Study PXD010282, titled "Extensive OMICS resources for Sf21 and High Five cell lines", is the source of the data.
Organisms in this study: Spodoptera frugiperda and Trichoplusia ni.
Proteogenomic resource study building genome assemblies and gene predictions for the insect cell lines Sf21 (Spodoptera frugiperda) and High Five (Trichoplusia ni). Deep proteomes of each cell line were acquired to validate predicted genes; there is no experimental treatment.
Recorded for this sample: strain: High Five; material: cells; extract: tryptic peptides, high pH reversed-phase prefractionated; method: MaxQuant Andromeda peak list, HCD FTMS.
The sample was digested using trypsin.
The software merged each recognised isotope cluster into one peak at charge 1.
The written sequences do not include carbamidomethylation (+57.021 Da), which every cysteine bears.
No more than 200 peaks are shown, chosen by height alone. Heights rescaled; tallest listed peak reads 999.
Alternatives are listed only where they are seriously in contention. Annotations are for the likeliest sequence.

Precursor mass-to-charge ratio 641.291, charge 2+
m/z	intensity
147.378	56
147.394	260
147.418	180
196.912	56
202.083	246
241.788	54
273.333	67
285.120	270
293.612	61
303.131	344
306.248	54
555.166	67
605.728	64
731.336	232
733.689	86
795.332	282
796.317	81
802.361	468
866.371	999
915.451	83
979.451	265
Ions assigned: 795.332 -> y7; 866.371 -> y8; 979.451 -> y9; 202.083 -> b2; 303.131 -> b3; 731.336 -> y7-CH4SO; 915.451 -> y9-CH4SO; 285.120 -> b3-H2O
Candidate: SNTIASM[+15.9949]EEAGR
P(correct): 90%
Mods: oxidation on M7 | Monoisotopic mass: 1280.5667 Da | Explained intensity: 64% | Backbone bonds with an ion: 4 of 11 | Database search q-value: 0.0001 | Precursor neutral mass: 1280.567 Da | Order not fixed by the main ion series: S1-N2, S6-R12